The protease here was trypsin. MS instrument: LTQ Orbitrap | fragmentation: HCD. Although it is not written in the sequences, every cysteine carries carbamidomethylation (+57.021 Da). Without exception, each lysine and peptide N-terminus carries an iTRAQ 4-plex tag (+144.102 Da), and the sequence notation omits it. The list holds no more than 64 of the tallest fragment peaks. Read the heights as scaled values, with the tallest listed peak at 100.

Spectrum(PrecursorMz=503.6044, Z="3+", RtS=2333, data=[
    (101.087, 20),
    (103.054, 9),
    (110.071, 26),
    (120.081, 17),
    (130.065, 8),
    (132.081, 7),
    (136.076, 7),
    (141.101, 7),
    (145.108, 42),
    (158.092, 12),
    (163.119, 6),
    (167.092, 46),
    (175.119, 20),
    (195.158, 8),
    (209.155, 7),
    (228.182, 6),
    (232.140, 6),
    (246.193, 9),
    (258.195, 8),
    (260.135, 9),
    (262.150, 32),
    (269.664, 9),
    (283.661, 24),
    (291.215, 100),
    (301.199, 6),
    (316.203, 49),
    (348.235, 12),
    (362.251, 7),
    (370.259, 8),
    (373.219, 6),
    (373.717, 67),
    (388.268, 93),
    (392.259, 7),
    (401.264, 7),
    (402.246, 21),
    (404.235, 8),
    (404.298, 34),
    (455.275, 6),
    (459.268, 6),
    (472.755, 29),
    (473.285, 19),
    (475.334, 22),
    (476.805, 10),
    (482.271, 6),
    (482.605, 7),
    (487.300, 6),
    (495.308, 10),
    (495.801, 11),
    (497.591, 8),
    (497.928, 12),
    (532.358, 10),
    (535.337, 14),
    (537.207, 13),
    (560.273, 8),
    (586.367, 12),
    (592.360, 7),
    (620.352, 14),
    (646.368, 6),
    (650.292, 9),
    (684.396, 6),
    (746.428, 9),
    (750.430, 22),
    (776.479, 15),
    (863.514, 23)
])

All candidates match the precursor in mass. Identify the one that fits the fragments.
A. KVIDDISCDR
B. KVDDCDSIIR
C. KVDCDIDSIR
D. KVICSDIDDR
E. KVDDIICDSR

E
How many b and y ions does each candidate match? 4 for A, 5 for B, 3 for C, 2 for D and 8 for E.

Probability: 99%
Labelled peaks:
175.12 → y1
262.15 → y2
537.21 → y4
650.29 → y5
209.16 → b1^2
316.20 → b3^2
746.43 → b4
373.72 → b4^2
158.09 → y1-NH3
497.93 → precursor-NH3^3
145.11 → cleaved tag